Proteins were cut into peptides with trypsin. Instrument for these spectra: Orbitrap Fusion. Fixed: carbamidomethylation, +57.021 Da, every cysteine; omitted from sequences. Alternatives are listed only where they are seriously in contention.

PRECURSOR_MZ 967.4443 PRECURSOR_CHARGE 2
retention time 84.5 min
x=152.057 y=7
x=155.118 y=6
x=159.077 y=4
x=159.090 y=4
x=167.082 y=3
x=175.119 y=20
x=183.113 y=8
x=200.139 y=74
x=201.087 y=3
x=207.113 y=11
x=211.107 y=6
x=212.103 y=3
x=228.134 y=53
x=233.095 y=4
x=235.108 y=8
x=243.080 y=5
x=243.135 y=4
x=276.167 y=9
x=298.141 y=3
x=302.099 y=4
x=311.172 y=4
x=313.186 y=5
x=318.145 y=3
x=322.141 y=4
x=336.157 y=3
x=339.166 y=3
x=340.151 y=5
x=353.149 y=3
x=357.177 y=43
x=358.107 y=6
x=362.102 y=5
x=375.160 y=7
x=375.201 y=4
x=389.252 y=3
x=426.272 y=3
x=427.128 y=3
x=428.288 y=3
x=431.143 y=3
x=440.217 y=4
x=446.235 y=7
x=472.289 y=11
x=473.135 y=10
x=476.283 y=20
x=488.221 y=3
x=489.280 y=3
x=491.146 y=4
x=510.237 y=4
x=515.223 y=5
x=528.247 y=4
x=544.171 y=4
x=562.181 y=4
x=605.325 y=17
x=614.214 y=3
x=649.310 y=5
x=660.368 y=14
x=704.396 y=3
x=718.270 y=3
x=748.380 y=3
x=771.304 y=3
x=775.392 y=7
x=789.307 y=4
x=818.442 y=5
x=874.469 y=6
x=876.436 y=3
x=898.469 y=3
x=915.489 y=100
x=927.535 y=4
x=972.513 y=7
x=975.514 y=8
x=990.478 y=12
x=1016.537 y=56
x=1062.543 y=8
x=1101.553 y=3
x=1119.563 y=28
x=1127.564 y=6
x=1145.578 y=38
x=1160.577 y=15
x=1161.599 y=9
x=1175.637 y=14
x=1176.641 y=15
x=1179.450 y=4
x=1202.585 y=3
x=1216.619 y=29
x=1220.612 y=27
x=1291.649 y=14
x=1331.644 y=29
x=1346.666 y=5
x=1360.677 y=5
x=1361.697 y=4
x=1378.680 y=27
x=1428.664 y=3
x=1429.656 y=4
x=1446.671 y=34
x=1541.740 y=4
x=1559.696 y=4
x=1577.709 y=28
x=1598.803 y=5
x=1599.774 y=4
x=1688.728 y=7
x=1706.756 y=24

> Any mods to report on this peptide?
No reportable modification.

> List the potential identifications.
#1 NIEMDDAETPNVESITR | 99%

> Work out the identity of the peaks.
175.119 y1+, 276.167 y2+, 389.252 y3+, 476.283 y4+, 605.325 y5+, 704.396 y6+, 818.442 y7+, 915.489 y8+, 1016.537 y9+, 1145.578 y10+, 1216.619 y11+, 1331.644 y12+, 1446.671 y13+, 1577.709 y14+, 1706.756 y15+, 228.134 b2+, 357.177 b3+, 488.221 b4+, 718.270 b6+, 789.307 b7+, 898.469 y8-NH3+, 1127.564 y10-H2O+, 1428.664 y13-H2O+, 1429.656 y13-NH3+, 1559.696 y14-H2O+, 1688.728 y15-H2O+, 211.107 b2-NH3+, 339.166 b3-H2O+, 340.151 b3-NH3+, 771.304 b7-H2O+, 200.139 a2+, 201.087 internal AE, 212.103 internal PN, 243.135 internal IE, 302.099 internal DDA, 311.172 internal PNV, 362.102 internal MDD, 431.143 internal DDAE, 440.217 internal PNVE, 491.146 internal EMDD

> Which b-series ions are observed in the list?
b2, b3, b4, b6 and b7.

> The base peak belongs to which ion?
The m/z 915.489 peak is y8+, meaning the last 8 residues (PNVESITR), charge 1+.